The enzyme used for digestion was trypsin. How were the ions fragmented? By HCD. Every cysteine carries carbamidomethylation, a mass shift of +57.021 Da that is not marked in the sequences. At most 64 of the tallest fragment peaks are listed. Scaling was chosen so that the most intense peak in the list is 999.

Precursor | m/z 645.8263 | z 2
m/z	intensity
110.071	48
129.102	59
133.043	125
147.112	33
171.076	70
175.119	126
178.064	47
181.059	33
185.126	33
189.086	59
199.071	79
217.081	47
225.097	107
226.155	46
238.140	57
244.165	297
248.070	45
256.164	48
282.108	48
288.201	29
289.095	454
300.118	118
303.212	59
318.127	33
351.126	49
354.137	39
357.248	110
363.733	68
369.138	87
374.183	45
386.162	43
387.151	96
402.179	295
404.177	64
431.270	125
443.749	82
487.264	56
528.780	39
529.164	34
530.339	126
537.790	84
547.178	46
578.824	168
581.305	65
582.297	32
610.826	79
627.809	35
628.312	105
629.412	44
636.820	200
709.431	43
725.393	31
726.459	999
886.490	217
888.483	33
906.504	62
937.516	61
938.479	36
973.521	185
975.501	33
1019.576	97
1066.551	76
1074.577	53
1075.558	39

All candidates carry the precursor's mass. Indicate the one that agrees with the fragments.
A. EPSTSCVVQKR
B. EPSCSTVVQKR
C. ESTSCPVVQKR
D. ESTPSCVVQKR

Result: C, ESTSCPVVQKR.

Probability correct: 99%
Interpreted peaks:
m/z 175.119: y1
m/z 303.212: y2
m/z 431.270: y3
m/z 530.339: y4
m/z 629.412: y5
m/z 726.459: y6
m/z 363.733: y6++
m/z 886.490: y7
m/z 443.749: y7++
m/z 973.521: y8
m/z 487.264: y8++
m/z 1074.577: y9
m/z 537.790: y9++
m/z 581.305: y10++
m/z 217.081: b2
m/z 318.127: b3
m/z 709.431: y6-NH3
m/z 528.780: y9-H2O++
m/z 199.071: b2-H2O
m/z 300.118: b3-H2O
m/z 387.151: b4-H2O
m/z 547.178: b5-H2O
m/z 189.086: a2
m/z 636.820: precursor-H2O++
m/z 248.070: int. SC
m/z 133.043: immonium C(cam)